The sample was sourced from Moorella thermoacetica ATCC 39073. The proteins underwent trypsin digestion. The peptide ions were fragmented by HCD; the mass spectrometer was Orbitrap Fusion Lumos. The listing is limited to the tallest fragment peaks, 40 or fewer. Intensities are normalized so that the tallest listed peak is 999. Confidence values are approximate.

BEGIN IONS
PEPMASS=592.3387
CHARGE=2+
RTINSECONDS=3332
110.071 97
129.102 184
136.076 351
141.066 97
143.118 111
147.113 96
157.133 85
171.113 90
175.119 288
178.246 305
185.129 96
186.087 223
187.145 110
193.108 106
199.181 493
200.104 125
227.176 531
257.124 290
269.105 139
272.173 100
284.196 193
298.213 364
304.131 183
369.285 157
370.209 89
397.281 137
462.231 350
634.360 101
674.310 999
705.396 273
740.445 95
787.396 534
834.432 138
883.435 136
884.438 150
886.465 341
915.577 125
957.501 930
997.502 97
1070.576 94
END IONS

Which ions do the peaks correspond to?
ion	m/z
y1 +R	175.119
y4 +TGE	462.231
y6 +PD	674.310
y7 +L	787.396
y8 +V	886.465
y9 +A	957.501
y10 +L	1070.576
b2 +IL	227.176
b3 +A	298.213
b4 +V	397.281
a2	199.181
a4	369.285
internal AV-CO	143.118
internal LA-CO	157.133
internal AV	171.113
internal LA	185.129
internal LAV	284.196

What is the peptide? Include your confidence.
ILAVLPDTGER - 99%

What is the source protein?
Cysteine synthase (Moth_1971, Q2RH20), residues 288 to 298 (other genes whose proteins hold it: 2).